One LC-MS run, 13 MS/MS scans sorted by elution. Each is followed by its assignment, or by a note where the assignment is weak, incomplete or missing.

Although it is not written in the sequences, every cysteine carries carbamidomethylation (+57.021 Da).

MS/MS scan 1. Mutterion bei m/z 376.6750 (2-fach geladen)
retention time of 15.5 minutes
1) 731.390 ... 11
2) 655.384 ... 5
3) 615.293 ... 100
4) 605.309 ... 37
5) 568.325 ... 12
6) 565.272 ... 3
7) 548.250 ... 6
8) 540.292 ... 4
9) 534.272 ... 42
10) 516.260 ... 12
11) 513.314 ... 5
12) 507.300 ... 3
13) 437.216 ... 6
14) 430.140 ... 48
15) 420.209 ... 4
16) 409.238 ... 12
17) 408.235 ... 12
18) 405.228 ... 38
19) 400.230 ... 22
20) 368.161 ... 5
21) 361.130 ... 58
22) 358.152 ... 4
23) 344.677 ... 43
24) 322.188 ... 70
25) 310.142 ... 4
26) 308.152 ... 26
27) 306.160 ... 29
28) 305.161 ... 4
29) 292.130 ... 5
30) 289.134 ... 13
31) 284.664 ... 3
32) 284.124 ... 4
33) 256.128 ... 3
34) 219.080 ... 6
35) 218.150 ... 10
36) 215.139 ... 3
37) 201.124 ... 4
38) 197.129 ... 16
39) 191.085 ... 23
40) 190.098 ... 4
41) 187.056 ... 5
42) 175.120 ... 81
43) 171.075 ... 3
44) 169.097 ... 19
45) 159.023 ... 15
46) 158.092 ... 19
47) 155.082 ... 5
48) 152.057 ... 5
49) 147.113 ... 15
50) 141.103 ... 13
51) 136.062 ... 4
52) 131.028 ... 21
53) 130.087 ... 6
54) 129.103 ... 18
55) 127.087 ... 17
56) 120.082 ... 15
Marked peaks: -
Assignment: no peptide assigned

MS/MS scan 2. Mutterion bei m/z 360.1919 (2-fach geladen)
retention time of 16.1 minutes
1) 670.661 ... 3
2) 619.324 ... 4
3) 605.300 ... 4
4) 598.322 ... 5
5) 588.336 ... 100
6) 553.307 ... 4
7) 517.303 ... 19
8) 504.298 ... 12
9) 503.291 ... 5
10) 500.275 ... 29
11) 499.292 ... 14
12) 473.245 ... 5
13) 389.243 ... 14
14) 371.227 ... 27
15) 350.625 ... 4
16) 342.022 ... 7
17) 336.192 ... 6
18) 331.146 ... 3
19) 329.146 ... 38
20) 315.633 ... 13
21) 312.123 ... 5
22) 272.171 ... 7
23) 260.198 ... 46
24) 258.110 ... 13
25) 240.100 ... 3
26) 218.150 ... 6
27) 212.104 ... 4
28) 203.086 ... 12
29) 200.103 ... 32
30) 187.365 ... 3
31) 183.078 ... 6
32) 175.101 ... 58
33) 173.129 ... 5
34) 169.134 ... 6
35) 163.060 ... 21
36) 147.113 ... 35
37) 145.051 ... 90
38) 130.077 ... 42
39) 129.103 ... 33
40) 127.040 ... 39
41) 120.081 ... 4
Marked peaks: -
Assignment: unknown

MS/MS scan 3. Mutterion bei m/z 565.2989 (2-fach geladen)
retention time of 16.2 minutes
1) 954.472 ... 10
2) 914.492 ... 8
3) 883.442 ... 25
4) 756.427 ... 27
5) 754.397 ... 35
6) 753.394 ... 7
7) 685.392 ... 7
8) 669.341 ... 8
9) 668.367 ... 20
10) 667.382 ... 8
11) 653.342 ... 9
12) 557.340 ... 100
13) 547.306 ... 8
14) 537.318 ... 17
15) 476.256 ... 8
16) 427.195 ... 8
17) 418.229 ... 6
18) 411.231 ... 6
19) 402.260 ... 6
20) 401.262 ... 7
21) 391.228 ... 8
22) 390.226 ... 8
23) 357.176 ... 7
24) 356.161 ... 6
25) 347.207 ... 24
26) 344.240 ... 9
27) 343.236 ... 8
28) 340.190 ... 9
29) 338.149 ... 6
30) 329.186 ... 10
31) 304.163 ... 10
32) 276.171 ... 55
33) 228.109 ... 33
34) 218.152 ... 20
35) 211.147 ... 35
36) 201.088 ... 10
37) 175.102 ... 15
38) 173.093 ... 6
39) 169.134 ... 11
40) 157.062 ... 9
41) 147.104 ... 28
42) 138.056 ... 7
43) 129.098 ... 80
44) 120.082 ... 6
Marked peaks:
218.152	y2
329.186	y3-H2O
340.190	internal-PIE
356.161	b5-H2O
427.195	b6-H2O
557.340	y5
667.382	y6-H2O
668.367	y6-NH3
685.392	y6
756.427	y7
914.492	y9
Assignment: AGSGTAQPIEAK
Conf.: 90%
Protein match: IbpA, 16 kDa heat shock protein A (ibpA, Q57A32)
Location: 142-153
Taxon: Brucella abortus

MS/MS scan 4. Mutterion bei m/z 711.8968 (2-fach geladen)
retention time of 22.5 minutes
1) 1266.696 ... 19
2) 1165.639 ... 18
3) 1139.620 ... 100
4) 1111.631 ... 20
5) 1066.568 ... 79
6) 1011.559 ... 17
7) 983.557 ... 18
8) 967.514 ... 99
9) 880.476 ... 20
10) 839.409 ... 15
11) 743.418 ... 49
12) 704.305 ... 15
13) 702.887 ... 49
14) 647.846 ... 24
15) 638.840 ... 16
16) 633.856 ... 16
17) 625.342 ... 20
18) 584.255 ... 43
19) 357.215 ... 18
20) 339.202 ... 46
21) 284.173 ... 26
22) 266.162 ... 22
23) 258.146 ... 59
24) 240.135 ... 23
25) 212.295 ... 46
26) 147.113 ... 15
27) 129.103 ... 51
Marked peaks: -
Assignment: none found

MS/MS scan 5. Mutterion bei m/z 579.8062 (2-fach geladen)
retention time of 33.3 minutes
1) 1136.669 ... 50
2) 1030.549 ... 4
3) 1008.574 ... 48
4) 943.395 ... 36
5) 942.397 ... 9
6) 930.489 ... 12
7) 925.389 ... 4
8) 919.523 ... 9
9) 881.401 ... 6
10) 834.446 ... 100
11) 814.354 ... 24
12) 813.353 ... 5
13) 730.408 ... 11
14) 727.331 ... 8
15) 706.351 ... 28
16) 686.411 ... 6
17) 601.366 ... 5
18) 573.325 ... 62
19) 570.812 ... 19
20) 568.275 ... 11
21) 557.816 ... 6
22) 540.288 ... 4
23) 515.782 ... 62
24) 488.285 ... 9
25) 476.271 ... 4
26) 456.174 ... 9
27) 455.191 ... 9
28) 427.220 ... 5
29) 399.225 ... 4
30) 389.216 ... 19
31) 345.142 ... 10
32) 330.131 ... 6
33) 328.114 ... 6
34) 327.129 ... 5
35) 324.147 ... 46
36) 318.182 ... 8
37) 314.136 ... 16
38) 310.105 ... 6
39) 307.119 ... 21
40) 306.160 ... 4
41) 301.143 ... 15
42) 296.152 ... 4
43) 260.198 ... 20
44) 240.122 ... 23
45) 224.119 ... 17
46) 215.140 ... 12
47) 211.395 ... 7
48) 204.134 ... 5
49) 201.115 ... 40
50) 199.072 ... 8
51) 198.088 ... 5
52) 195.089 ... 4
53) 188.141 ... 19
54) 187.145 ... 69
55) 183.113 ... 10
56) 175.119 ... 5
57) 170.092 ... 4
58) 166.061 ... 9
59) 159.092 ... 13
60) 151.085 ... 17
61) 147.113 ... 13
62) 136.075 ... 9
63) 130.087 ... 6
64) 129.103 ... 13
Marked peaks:
129.103	y1-H2O
130.087	y1-NH3
147.113	y1
204.134	y2
318.182	y3
389.216	y4
488.285	y5
601.366	y6
730.408	y7
930.489	y9
Assignment: EVAEELVANGK
Conf.: 90%
Protein match: Glutamate--tRNA ligase 2 (gltX2, Q57CZ2)
Location: 86-96
Taxon: Brucella abortus
Likely co-fragmented peptide: QSEQIPTDLK (2+), giving y2 260.198, b3 345.142, y4 476.271, y5 573.325, y6 686.411, y9 1030.549

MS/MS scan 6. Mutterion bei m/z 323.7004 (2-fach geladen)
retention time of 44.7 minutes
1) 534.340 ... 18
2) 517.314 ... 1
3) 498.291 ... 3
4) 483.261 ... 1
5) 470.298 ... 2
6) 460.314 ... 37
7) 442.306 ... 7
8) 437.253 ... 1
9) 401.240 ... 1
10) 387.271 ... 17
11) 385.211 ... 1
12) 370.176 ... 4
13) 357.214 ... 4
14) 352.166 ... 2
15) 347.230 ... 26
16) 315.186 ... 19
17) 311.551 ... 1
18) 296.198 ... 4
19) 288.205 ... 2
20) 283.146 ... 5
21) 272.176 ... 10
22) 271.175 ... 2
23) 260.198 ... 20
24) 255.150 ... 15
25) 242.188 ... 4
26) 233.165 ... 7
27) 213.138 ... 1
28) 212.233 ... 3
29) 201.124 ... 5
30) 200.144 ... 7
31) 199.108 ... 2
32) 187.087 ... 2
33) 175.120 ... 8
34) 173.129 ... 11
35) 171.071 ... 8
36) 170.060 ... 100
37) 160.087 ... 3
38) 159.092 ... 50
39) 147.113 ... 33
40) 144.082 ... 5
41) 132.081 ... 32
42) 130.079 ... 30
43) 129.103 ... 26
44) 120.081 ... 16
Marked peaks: -
Assignment: no reliable match

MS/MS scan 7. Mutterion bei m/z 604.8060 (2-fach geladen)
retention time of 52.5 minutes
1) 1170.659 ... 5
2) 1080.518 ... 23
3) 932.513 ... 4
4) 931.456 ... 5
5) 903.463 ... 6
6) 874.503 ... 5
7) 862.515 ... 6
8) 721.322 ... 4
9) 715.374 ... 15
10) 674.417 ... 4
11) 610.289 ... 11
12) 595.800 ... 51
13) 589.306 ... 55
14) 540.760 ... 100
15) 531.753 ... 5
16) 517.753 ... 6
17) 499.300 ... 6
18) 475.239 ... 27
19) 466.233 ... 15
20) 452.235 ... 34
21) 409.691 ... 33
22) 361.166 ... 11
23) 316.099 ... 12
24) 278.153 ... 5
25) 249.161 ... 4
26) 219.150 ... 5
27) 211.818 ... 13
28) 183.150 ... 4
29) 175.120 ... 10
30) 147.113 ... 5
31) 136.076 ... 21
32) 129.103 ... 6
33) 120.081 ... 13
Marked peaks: -
Assignment: unidentified

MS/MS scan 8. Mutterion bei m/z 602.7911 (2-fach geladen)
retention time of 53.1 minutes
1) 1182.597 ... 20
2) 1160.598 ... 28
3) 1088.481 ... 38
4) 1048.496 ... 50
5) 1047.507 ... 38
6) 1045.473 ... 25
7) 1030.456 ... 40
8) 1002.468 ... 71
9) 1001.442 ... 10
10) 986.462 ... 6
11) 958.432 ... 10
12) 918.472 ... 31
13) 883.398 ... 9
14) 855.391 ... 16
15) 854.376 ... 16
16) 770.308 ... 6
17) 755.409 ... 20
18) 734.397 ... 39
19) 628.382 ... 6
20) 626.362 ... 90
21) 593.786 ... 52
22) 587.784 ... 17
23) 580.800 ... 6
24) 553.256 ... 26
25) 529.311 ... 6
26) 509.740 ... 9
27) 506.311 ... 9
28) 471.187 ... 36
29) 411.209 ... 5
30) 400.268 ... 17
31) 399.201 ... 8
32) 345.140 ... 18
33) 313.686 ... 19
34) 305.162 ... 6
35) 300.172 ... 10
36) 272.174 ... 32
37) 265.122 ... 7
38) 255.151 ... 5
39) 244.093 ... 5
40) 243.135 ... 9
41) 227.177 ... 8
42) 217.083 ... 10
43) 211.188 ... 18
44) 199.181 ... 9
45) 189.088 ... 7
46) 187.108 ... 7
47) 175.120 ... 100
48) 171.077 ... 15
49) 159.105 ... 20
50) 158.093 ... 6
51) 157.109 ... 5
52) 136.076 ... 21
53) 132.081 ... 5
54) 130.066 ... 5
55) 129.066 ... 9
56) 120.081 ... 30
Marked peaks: -
Assignment: unassigned
Part of the spectrum fits: TDQWLLEYEPEKPR (3+), giving y1 175.120, b2 217.083, y2 272.174, b3 345.140, y3 400.268, y4 529.311, y5 626.362, y6 755.409, y7 918.472, y8 1047.507, y9 1160.598

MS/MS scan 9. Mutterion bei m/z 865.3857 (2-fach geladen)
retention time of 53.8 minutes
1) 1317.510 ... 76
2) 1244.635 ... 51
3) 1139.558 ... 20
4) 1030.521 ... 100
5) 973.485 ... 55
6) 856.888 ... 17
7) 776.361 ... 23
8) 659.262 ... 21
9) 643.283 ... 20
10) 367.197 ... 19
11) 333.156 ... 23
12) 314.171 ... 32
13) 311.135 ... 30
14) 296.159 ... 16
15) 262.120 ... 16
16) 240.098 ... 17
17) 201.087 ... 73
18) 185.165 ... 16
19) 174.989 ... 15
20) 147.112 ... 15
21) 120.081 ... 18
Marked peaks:
120.081	imm(F)
147.112	y1
201.087	b2
296.159	b3-H2O
314.171	b3
367.197	y3
659.262	y10^2+
776.361	y6
1317.510	y10
Assignment: EALVDCEHFFDGYK
Conf.: 90%
Protein match: Citramalate synthase (BruAb1_0698, Q57E61)
Location: 138-151
Taxon: Brucella abortus

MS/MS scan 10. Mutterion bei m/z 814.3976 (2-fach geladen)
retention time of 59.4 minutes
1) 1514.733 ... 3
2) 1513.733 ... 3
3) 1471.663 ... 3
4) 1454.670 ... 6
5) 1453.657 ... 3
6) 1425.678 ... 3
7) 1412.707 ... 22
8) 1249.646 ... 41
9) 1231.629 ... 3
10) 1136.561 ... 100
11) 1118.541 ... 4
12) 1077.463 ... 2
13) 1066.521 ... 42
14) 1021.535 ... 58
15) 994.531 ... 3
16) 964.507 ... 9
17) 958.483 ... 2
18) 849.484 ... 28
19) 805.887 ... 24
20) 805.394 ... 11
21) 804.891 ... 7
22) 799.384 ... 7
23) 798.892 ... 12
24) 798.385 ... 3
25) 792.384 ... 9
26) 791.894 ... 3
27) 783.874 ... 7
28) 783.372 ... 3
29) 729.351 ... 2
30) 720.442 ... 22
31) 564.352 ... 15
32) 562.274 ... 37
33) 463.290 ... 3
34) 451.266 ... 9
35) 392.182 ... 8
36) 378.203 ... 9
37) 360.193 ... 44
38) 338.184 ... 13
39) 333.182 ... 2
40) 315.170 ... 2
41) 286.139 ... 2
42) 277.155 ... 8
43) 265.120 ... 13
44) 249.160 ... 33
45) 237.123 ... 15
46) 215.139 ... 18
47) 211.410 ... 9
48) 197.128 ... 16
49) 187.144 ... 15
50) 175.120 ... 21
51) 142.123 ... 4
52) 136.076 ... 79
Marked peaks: -
Assignment: no peptide assigned
Part of the spectrum fits: ITYIDGDEGVLLYR (2+), giving y1 175.120, b2 215.139, y2 338.184, b3 378.203, y3 451.266, y4 564.352, y6 720.442, y7 849.484, y8 964.507, y9 1021.535, y10 1136.561, y11 1249.646, y12 1412.707

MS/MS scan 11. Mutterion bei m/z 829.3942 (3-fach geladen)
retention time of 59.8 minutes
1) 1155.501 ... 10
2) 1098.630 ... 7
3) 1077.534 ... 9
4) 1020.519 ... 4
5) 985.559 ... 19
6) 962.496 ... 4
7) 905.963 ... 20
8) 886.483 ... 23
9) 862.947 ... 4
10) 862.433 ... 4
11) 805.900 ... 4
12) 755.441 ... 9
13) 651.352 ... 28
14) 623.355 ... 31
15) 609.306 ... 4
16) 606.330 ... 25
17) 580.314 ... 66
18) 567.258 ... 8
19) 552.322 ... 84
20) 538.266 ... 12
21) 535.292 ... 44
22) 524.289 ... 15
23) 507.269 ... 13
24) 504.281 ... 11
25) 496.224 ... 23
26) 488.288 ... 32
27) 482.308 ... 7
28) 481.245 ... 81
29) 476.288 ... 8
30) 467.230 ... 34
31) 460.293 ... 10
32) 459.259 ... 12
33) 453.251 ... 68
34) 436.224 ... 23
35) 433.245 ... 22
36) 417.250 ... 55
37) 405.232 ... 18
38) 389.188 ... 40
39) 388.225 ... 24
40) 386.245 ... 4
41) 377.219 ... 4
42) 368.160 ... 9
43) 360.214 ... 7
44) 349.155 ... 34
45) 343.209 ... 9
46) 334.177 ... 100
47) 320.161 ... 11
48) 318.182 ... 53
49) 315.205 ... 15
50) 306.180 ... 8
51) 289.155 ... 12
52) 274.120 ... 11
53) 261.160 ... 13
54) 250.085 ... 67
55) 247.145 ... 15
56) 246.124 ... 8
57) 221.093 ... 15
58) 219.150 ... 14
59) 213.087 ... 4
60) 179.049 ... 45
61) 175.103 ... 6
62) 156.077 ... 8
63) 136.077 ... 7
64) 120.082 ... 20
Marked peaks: -
Assignment: none found

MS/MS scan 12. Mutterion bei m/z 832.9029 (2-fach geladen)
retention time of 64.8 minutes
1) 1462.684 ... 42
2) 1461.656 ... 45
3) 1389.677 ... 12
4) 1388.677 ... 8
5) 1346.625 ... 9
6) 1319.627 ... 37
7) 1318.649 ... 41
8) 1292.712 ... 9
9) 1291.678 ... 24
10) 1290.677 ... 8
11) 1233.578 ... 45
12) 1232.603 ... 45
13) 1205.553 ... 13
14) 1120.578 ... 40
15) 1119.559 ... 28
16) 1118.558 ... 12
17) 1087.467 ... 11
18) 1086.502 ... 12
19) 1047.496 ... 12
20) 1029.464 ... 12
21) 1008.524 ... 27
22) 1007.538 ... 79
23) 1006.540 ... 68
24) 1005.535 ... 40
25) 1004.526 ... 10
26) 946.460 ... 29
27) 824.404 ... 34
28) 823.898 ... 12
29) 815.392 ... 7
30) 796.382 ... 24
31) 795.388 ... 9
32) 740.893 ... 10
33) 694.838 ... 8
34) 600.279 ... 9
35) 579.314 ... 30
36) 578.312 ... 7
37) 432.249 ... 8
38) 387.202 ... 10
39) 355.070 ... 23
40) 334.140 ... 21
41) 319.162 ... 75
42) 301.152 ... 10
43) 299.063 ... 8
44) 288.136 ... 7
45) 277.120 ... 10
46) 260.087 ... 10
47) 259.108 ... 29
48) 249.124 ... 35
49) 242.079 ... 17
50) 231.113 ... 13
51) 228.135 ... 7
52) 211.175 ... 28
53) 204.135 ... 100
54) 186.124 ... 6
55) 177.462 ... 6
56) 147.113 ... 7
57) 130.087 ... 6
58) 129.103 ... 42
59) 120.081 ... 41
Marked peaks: -
Assignment: unknown

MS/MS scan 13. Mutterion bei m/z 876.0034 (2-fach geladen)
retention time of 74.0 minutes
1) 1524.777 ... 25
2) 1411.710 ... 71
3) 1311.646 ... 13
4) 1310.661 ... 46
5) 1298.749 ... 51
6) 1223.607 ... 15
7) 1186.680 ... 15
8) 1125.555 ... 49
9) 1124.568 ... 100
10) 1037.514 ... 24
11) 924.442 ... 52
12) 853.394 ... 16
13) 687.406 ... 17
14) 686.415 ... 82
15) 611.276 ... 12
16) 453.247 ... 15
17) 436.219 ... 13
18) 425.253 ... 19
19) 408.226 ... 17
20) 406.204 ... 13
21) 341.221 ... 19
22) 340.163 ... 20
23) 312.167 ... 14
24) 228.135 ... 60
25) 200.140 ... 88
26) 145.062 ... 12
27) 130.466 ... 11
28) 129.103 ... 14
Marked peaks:
129.103	y1-H2O
312.167	a4
340.163	b4
425.253	a5
436.219	b5-NH3
453.247	b5
686.415	y6
1298.749	y12
Assignment: GPNAILDAVTLPIISEK
Conf.: 60%
Likely co-fragmented peptide: NILTSVSIALESEGYR (2+), giving b2 228.135, b3 341.221, y5 611.276, y8 924.442, y12 1310.661, y13 1411.710

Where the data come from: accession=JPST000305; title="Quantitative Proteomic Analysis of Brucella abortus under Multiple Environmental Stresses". The sample was obtained from Brucella abortus. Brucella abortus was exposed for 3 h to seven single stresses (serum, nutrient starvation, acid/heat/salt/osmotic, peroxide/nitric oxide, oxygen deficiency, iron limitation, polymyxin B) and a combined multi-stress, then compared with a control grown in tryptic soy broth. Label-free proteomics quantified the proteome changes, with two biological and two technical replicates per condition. Conditions of this sample: strain: 104-M; material: cells. Cleaved with trypsin. Measurements were performed with Q Exactive as the instrument.